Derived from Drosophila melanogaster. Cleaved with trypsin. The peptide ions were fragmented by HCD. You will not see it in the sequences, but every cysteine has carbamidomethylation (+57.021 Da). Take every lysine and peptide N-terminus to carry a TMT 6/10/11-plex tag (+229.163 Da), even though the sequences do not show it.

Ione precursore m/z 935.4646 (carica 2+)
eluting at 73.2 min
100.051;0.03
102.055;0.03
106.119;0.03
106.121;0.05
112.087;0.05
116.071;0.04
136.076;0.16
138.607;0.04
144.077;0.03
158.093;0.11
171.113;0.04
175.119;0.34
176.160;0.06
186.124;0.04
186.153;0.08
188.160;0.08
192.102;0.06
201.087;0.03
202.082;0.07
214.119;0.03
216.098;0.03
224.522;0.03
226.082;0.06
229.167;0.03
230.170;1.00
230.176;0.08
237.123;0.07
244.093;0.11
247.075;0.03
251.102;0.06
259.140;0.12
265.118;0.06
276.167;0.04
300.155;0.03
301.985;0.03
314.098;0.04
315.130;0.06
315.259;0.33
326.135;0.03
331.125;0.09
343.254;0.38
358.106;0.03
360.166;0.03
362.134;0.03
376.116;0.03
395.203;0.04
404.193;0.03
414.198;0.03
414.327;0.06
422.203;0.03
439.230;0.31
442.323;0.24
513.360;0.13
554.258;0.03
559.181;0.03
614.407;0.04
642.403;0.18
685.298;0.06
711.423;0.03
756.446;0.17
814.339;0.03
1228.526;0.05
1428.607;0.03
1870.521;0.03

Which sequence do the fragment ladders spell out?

The precursor's neutral mass is 1868.915 Da, given m/z 935.4646 and charge 2+.

The y series is read from the C-terminus and starts from water plus a proton (19.018):
y1 175.119: +156.101 = R
y2 276.167: +101.048 = T
y3 439.230: +163.063 = Y
y4 554.258: +115.028 = D
y5 685.298: +131.040 = M
y6 814.339: +129.041 = E
y 1228.526: +414.187 = a gap that this step does not resolve
y 1428.607: +200.081 = perhaps A + E (order unknown)
Interval from the last y ion to the full peptide (MH+): 441.31 = perhaps L/I + V, after taking off the terminal +229.16 (order unknown)

Take a proton (1.007) as the start and read the b series from the N-terminus:
b1 343.254: +342.247 = L/I with the terminal +229.16
b2 442.323: +99.069 = V
b3 513.360: +71.037 = A
b4 642.403: +129.043 = E
b5 756.446: +114.043 = N

Across the two ladders, b 756.446 to the complement of y 814.339: 300.14 = a gap that this step does not resolve

So far the sequence reads LVAEN{300.14}EMDYTR, with masses in place of the unread parts. L stands for leucine or isoleucine, which have the same mass.

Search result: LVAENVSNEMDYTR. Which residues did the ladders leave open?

VSN accounts for the 300.14 gap (calc. 300.143).
The peptide's calculated mass is 1868.914 Da.

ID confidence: firm
Fragment ions: [(102.055, "imm(E)"), (112.087, "imm(R-17)"), (136.076, "imm(Y)"), (158.093, "y1-17"), (171.113, "int. VA"), (175.119, "y1"), (186.124, "int. NV-28"), (201.087, "int. AE"), (202.082, "int. SN"), (214.119, "int. NV"), (216.098, "int. EN-28"), (226.082, "int. EN-18"), (230.170, "tag ion"), (237.123, "int. YT-28"), (244.093, "int. EN"), (247.075, "int. MD"), (259.140, "y2-17"), (265.118, "int. YT"), (276.167, "y2"), (300.155, "int. VAE"), (315.130, "int. AEN"), (315.259, "a1"), (331.125, "int. SNE"), (343.254, "b1"), (358.106, "int. EMD-18"), (376.116, "int. EMD"), (414.198, "int. VAEN"), (414.327, "a2"), (422.203, "y3-17"), (439.230, "y3"), (442.323, "b2"), (513.360, "b3"), (554.258, "y4"), (614.407, "a4"), (642.403, "b4"), (685.298, "y5"), (756.446, "b5"), (814.339, "y6"), (1228.526, "y10"), (1428.607, "y12")]